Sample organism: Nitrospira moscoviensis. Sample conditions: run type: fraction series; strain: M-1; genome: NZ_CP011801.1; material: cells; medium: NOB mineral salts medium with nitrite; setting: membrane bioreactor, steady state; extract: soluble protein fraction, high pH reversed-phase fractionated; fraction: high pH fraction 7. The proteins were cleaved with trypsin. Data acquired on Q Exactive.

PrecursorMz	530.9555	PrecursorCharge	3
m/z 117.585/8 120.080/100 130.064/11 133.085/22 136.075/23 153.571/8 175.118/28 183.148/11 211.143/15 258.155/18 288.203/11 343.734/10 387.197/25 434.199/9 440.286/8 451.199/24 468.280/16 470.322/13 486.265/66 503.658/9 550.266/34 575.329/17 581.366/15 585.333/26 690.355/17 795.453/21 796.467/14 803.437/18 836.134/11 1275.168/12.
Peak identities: y1 (175.118), y3 (451.199), y4 (550.266), b2 (211.143), b5 (468.280), b6 (581.366), b8 (795.453), y2-CH4SO (258.155), y3-CH4SO (387.197), y4-CH4SO (486.265), y5-CH4SO (585.333), a2 (183.148), a5 (440.286), imm(F) (120.080)
Best match: LPISGLVDFVVEM[Oxidation]R
ID confidence: firm, 99%
Mods: oxidation on M13
Precursor error: -2.5 ppm
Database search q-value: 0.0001
Species: Nitrospira moscoviensis
Stretches of unproven order: L1-P2, I3-G5, V7-D8, F9-V10, E12-M13